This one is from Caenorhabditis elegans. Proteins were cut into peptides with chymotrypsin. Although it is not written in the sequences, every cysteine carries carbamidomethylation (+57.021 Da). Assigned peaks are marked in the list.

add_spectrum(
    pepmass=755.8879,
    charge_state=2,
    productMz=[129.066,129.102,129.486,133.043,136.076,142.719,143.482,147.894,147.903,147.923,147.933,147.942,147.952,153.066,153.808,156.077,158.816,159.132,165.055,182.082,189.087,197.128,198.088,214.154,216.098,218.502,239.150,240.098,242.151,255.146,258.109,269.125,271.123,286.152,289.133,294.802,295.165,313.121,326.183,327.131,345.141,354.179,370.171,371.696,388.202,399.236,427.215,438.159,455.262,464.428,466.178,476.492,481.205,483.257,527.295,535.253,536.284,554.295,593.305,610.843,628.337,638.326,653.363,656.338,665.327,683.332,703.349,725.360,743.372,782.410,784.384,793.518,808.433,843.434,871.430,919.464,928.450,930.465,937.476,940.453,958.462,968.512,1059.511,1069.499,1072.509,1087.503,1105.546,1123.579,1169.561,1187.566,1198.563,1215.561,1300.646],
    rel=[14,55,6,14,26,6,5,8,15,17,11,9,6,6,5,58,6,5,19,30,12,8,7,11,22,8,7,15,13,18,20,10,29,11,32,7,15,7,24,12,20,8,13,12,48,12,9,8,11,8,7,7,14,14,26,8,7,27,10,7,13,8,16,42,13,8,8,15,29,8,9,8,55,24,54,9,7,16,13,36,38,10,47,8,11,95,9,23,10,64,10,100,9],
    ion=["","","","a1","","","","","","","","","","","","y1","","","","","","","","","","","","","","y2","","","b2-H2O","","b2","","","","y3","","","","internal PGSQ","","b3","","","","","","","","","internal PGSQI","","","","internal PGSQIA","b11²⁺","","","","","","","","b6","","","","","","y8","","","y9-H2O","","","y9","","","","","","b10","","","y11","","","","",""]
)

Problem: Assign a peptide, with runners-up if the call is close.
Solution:
1. CKVSVEPGSQIAVH (confidence 0.98)

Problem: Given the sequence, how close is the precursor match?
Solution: Calc. m/z 755.8878, error +0.2 ppm.